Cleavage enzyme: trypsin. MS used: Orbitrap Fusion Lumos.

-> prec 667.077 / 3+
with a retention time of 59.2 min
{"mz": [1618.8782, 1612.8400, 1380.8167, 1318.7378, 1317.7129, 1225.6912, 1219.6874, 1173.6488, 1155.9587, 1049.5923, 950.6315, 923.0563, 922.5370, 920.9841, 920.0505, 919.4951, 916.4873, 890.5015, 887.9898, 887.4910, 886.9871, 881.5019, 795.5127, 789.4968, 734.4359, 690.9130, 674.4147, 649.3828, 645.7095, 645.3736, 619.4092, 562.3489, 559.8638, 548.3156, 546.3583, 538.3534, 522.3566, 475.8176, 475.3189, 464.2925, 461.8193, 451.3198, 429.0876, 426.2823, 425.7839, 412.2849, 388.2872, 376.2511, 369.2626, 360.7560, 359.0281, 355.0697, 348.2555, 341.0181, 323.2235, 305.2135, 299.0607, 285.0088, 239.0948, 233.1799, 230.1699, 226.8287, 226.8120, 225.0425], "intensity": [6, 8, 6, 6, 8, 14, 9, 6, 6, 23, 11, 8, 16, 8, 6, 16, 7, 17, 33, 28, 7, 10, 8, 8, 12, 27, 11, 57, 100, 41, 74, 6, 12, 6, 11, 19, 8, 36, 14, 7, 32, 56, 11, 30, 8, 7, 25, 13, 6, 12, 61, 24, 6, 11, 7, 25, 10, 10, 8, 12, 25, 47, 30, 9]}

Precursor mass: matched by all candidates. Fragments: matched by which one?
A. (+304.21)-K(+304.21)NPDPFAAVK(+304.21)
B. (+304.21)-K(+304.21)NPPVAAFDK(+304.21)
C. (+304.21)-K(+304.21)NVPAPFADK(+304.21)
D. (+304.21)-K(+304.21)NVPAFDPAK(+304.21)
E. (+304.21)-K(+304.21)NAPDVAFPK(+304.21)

D fits best.

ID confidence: 0.99
Fragment matches: {"619.41": "y3", "451.32": "y1", "475.82": "b3^2", "426.28": "b2^2", "690.91": "b7^2", "305.21": "cleaved tag", "1049.59": "y7", "559.86": "b5^2", "734.44": "y4", "950.63": "b3", "881.50": "y5", "522.36": "y2", "369.26": "b1^2", "1380.82": "b7"}